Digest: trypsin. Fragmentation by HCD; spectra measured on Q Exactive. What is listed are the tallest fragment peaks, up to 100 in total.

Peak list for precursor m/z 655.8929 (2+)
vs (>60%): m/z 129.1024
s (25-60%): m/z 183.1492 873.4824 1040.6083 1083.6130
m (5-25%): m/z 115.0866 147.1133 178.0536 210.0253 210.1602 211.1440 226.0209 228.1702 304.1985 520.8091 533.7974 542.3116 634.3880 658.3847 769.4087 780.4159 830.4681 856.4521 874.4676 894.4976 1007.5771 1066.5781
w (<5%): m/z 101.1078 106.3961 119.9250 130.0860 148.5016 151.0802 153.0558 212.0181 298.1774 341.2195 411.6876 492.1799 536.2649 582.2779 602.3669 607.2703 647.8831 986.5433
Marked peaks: 147.1133 y1+; 304.1985 y2+; 658.3847 y6+; 873.4824 y8+; 986.5433 y9+; 1083.6130 y10+; 542.3116 y10++; 228.1702 b2+; 1007.5771 b10+; 129.1024 y1-H2O+; 130.0860 y1-NH3+; 769.4087 y7-NH3+; 856.4521 y8-NH3+; 1066.5781 y10-NH3+; 533.7974 y10-NH3++; 210.1602 b2-H2O+; 211.1440 b2-NH3+; 101.1078 a1+; 298.1774 int. PIS
Candidate sequences:
1. KVPISQTGPVR[Deamidated]K [0.90]
Modified residues: citrullination on R11 | Precursor error: -0.4 ppm | Share of listed intensity explained: 61% | Neutral mass: 1309.771 Da | Order not shown by the fragments: K1-V2, S5-Q6, T7-V10